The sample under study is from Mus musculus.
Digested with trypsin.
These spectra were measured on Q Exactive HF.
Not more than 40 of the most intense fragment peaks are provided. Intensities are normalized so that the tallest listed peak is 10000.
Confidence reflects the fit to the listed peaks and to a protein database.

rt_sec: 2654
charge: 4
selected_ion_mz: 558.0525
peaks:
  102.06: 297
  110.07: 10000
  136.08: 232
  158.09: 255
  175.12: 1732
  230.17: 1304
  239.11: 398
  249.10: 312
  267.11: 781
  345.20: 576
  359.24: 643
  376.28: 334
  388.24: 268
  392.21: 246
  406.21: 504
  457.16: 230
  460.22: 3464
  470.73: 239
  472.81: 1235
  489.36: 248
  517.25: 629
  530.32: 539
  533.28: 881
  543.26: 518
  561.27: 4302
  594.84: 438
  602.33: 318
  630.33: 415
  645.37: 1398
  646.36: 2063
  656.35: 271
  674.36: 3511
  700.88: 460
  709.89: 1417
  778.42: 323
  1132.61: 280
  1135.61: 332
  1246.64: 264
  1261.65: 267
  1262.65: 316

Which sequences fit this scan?
[+229.1629]-DDTLHETEDVK[+229.1629]EAIR
ID confidence: almost certain, 99%

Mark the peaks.
110.07 -> Imm-H; 561.27 -> b3; 674.36 -> b4; 460.22 -> b2; 646.36 -> a4; 175.12 -> y1; 709.89 -> y10++; 645.37 -> y9++; 230.17 -> cleaved tag; 472.81 -> y6++; 533.28 -> a3; 267.11 -> int HE; 359.24 -> y3; 345.20 -> b1; 530.32 -> y7++; 543.26 -> b3-H2O; 406.21 -> b5++; 700.88 -> y10-H2O++; 594.84 -> y8++; 239.11 -> int HE-CO; 778.42 -> y11++; 249.10 -> int HE-H2O; 102.06 -> Imm-E; 656.35 -> b4-H2O; 158.09 -> y1-NH3; 470.73 -> b6++

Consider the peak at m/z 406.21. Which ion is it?
The peak at m/z 406.21 comes from b5++, that is, the first 5 residues (DDTLH), charge 2+.

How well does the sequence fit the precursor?
Computed m/z 558.0495, giving +5.3 ppm error.

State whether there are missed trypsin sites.
The missed-cleavage count is 1, with no cut after K11.